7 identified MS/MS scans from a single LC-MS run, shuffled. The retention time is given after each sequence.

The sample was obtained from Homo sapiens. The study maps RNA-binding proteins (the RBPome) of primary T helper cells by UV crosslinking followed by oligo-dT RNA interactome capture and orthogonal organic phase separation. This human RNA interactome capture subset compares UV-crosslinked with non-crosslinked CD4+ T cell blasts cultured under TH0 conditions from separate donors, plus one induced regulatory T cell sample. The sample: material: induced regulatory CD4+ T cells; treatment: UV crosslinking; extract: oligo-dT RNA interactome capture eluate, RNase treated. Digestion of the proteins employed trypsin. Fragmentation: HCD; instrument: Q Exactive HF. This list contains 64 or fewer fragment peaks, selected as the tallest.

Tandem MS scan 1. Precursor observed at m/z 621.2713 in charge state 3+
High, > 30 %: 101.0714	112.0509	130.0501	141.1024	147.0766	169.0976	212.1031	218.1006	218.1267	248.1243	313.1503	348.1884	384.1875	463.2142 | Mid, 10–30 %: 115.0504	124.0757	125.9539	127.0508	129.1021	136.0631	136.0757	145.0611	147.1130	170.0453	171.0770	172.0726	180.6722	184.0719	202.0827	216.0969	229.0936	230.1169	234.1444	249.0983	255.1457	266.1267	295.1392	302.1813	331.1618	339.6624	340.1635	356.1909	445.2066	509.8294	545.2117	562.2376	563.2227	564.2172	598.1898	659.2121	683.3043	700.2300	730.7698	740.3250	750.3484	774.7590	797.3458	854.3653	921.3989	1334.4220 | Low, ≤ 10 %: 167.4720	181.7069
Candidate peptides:
#1 QHGEQLGGGGSGGGGYN(deam)NSK [98%]
Explained peaks: a1 = 101.0714, y1-H2O = 129.1021, Y immonium = 136.0757, y1 = 147.1130, int(GGG) = 172.0726, int(GGS-H2O) = 184.0719, int(GGS) = 202.0827, int(GGGG) = 229.0936, y2 = 234.1444, b2-NH3 = 249.0983, b2 = 266.1267, y3-NH3 = 331.1618, y3 = 348.1884, int(QLGG) = 356.1909, y4-H2O = 445.2066, y4 = 463.2142, b5-H2O = 562.2376, b5-NH3 = 563.2227, y6 = 683.3043, y7 = 740.3250, b7 = 750.3484, y8 = 797.3458, y9 = 854.3653
Elution time: 31.6 minutes

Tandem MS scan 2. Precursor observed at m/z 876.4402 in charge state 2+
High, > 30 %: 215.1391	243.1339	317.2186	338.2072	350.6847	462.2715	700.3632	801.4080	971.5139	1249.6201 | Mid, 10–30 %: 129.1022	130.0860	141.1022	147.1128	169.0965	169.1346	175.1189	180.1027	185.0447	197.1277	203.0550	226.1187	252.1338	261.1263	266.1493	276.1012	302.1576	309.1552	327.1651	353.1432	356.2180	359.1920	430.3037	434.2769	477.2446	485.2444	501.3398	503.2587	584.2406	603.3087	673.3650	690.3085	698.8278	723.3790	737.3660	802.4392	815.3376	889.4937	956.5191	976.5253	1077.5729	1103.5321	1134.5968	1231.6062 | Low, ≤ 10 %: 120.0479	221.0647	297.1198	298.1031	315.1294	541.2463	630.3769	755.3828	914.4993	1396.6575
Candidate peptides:
#1 ELLM(ox)N(deam)GTSSTAEAIGLK [99%]
Explained peaks: y1-H2O = 129.1022, y1-NH3 = 130.0860, y1 = 147.1128, a2 = 215.1391, b2 = 243.1339, y3 = 317.2186, b3-H2O = 338.2072, b3 = 356.2180, y4 = 430.3037, b4-H2O = 485.2444, y5 = 501.3398, b4 = 503.2587, y6 = 630.3769, y14-NH3²⁺ = 690.3085, y14²⁺ = 698.8278, y15-CH4SO²⁺ = 723.3790, y15²⁺ = 755.3828, y9 = 889.4937, y10 = 976.5253, y11 = 1077.5729, y12 = 1134.5968, y13-H2O = 1231.6062, y13 = 1249.6201, y14 = 1396.6575
Elution time: 88.2 minutes

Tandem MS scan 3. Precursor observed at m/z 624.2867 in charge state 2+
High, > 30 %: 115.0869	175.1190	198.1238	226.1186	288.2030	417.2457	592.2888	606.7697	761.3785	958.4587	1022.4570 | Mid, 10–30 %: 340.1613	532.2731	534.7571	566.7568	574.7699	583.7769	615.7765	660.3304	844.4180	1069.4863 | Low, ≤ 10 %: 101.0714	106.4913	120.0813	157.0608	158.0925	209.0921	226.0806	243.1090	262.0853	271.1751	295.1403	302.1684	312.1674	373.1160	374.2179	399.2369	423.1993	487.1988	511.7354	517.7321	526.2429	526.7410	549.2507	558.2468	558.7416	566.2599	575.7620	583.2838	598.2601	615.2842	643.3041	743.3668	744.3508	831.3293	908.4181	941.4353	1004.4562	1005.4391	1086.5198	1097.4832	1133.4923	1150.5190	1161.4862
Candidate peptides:
#1 PQNM(ox)TQDELR [99%]
Explained peaks: Q immonium = 101.0714, y1-NH3 = 158.0925, y1 = 175.1190, a2 = 198.1238, b2-NH3 = 209.0921, b2 = 226.1186, int(QN) = 243.1090, int(NM(ox)) = 262.0853, y2-NH3 = 271.1751, y2 = 288.2030, a3 = 312.1674, b3 = 340.1613, y3-H2O = 399.2369, y3 = 417.2457, b4-CH4SO = 423.1993, b4 = 487.1988, y8²⁺ = 511.7354, y4 = 532.2731, y9-H2O²⁺ = 566.7568, y9²⁺ = 575.7620, precursor-CH4SO²⁺ = 592.2888, precursor-H2O²⁺ = 615.2842, precursor-NH3²⁺ = 615.7765, y5-NH3 = 643.3041, y5 = 660.3304, y6-H2O = 743.3668, y6-NH3 = 744.3508, y6 = 761.3785, b7 = 831.3293, y7-CH4SO = 844.4180, y7 = 908.4181, y8-CH4SO = 958.4587, y8-H2O = 1004.4562, y8-NH3 = 1005.4391, y8 = 1022.4570, y9-CH4SO = 1086.5198, y9-NH3 = 1133.4923, y9 = 1150.5190
Elution time: 100.3 minutes

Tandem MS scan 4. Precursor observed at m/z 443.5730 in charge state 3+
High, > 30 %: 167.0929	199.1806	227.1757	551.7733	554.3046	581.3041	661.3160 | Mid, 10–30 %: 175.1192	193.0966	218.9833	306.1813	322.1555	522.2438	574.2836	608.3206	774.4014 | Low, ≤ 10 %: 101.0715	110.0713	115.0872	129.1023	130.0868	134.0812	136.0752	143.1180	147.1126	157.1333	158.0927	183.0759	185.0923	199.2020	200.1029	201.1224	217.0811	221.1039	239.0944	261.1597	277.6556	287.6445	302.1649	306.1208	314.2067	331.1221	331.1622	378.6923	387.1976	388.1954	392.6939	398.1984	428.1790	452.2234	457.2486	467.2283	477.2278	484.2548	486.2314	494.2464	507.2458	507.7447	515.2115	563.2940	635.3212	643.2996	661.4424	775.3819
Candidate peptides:
#1 LLAQQH(cam)PPPDR [90%]
Explained peaks: Q immonium = 101.0715, H immonium = 110.0713, y1-NH3 = 158.0927, y1 = 175.1192, a2 = 199.1806, int(AQ) = 200.1029, b2 = 227.1757, y3 = 387.1976, y6²⁺ = 388.1954, y7²⁺ = 452.2234, y4-NH3 = 467.2283, y4 = 484.2548, y8-H2O²⁺ = 507.2458, y8-NH3²⁺ = 507.7447, int(AQQH(cam)) = 522.2438, y9²⁺ = 551.7733, y5-H2O = 563.2940, y5 = 581.3041, y10²⁺ = 608.3206, y6 = 775.3819
Elution time: 32.1 minutes

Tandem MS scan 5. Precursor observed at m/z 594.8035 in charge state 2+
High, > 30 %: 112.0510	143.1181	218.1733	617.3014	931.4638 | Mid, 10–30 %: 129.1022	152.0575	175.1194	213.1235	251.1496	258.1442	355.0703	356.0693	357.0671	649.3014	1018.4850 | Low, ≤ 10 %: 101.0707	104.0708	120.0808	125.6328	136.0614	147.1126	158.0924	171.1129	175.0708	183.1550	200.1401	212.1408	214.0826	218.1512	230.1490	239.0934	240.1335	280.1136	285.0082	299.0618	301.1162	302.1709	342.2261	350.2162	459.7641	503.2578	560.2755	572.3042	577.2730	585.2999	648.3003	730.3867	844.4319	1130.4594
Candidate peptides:
#1 (cam)-LSSNLGGPGSSR [85%]
#2 something unlisted [15%]
Explained peaks: a1 = 143.1181, y1-NH3 = 158.0924, b1 = 171.1129, int(SS) = 175.0708, y1 = 175.1194, a2 = 230.1490, b2-H2O = 240.1335, b2 = 258.1442, y5 = 503.2578, y6 = 560.2755, b5 = 572.3042, y7 = 617.3014, y8 = 730.3867, y9 = 844.4319, y10 = 931.4638, y11 = 1018.4850
Elution time: 39.6 minutes

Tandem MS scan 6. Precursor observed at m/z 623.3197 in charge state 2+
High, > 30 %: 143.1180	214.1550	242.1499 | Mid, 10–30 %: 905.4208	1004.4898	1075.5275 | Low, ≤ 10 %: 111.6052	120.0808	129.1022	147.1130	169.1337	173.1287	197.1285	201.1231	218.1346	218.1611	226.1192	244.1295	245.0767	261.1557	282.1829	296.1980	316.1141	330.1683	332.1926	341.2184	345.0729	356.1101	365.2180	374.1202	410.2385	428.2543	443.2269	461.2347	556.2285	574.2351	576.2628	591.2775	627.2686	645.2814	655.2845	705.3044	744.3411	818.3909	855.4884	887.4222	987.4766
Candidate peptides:
#1 (cam)-IAVSIEDEANK [85%]
#2 something unlisted [15%]
Explained peaks: y1-H2O = 129.1022, a1 = 143.1180, y1 = 147.1130, int(SI-CO) = 173.1287, int(SI) = 201.1231, a2 = 214.1550, b2 = 242.1499, y2-NH3 = 244.1295, int(ED) = 245.0767, y2 = 261.1557, int(DEA) = 316.1141, int(SIE) = 330.1683, y3 = 332.1926, b3 = 341.2184, int(EDE-H2O) = 356.1101, int(EDE) = 374.1202, b4-H2O = 410.2385, b4 = 428.2543, y4-H2O = 443.2269, y4 = 461.2347, y5 = 576.2628, y6 = 705.3044, y7 = 818.3909, y8 = 905.4208, y9 = 1004.4898, y10 = 1075.5275
Elution time: 58.5 minutes

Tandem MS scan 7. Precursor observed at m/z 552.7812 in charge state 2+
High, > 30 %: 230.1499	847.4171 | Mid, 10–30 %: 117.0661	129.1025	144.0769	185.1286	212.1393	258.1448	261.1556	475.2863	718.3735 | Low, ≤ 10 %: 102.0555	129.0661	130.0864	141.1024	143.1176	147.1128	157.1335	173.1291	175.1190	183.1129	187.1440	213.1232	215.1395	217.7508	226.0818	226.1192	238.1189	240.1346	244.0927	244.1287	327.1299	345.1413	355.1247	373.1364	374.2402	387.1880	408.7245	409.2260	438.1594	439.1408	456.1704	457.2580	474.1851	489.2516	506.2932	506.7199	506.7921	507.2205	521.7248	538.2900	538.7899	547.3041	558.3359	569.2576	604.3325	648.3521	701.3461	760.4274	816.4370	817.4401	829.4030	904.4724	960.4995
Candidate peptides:
#1 (cam)-SLENETLNK [85%]
#2 something unlisted [15%]
Explained peaks: E immonium = 102.0555, a1 = 117.0661, y1-H2O = 129.1025, y1-NH3 = 130.0864, y1 = 147.1128, int(TL-CO) = 187.1440, int(TL) = 215.1395, int(EN-H2O) = 226.0818, a2 = 230.1499, b2-H2O = 240.1346, int(EN) = 244.0927, y2-NH3 = 244.1287, b2 = 258.1448, y2 = 261.1556, int(NET-H2O) = 327.1299, int(NET) = 345.1413, int(ENE-H2O) = 355.1247, int(ENE) = 373.1364, y3 = 374.2402, b3 = 387.1880, int(ENET) = 474.1851, y4 = 475.2863, y5 = 604.3325, y6-NH3 = 701.3461, y6 = 718.3735, y7-H2O = 829.4030, y7 = 847.4171, y8 = 960.4995
Elution time: 45.1 minutes